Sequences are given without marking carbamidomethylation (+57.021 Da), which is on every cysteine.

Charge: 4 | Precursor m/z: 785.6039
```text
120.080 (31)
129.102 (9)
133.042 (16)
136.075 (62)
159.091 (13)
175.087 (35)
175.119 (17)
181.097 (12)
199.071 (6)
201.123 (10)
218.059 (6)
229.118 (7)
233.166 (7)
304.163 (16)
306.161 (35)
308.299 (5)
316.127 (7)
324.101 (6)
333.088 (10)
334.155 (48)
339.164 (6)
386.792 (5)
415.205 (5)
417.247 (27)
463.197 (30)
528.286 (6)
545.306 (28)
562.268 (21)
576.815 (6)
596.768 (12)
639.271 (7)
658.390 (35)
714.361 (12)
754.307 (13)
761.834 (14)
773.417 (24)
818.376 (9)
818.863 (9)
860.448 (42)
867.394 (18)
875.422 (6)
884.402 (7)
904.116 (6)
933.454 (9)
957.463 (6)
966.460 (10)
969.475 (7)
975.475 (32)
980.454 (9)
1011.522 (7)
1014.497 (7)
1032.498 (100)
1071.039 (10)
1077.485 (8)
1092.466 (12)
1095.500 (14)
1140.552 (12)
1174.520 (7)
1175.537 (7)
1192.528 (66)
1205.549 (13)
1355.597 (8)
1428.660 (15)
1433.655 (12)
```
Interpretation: FWEVISDEHGIDPTGTYCGDSDLQLER (prob. 0.99)
Precursor error: -0.4 ppm; Matched intensity: 67%; From protein: Tubulin beta chain (P10878); Protein positions: 20-46; Observed mass: 3138.386 Da; Order taken from the database: F1-W2, I5-T16
Ion assignments: 1032.498 [y9], 1192.528 [y10], 136.075 [Imm-Y], 334.155 [b2], 860.448 [y7], 306.161 [a2], 658.390 [y5], 975.475 [y8], 120.080 [Imm-F], 463.197 [b3], 545.306 [y4], 417.247 [y3], 773.417 [y6], 562.268 [b4], 175.119 [y1], 133.042 [Imm-C(cam)], 304.163 [y2], 159.091 [Imm-W], 596.768 [y10 2+], 201.123 [int IS], 333.088 [int CGD], 1355.597 [y11], 229.118 [int EV], 1174.520 [y10-H2O], 528.286 [int WEVI], 957.463 [y8-H2O], 324.101 [int YC], 218.059 [int CG]

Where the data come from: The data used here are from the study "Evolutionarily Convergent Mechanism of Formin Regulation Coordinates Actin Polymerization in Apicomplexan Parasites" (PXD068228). Species of origin: Toxoplasma gondii ME49. Proteins were digested with trypsin. For these measurements the instrument was Orbitrap Eclipse.